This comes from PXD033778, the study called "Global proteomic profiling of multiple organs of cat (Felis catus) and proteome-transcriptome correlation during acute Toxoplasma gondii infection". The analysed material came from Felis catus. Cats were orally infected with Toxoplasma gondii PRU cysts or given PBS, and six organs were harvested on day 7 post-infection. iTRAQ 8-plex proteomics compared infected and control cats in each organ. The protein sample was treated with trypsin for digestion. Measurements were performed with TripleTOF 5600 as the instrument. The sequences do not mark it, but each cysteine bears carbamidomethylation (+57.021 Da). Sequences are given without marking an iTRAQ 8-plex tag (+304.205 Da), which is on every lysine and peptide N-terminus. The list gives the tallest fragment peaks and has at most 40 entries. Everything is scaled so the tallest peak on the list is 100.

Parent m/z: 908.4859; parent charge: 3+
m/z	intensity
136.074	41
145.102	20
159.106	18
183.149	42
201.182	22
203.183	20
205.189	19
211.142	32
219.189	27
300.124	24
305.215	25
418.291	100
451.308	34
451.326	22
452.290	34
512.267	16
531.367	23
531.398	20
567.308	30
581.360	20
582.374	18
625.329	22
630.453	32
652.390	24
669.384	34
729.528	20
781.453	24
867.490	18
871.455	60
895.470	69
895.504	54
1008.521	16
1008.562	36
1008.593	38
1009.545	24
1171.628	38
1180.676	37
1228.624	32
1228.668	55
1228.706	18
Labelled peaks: 451.326 y1; 669.384 y3; 871.455 y5; 1180.676 y8; 418.291 b1; 581.360 b2; 652.390 b3; 781.453 b4; 895.470 b5; 1008.562 b6; 1171.628 b7; 1228.668 b8; 867.490 a5; 183.149 int(PL-CO); 211.142 int(PL); 136.074 imm(Y); 305.215 intact tag
Proposed sequence: IYAENLYGISDPLVSDSMK
ID confidence: very strong
Not ruled out: -
Modified residues: only the fixed ones | Precursor error: +0.4 ppm | Bonds covered: 12 of 18 | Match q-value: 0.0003 | Protein: Titin (TTN, A0ABI8A553) | Protein positions: 19129-19147 | Protein's organism: Felis catus | Measured neutral mass: 2722.436 Da | Order not shown by the fragments: I9-D11, P12-V14, S15-D16, S17-M18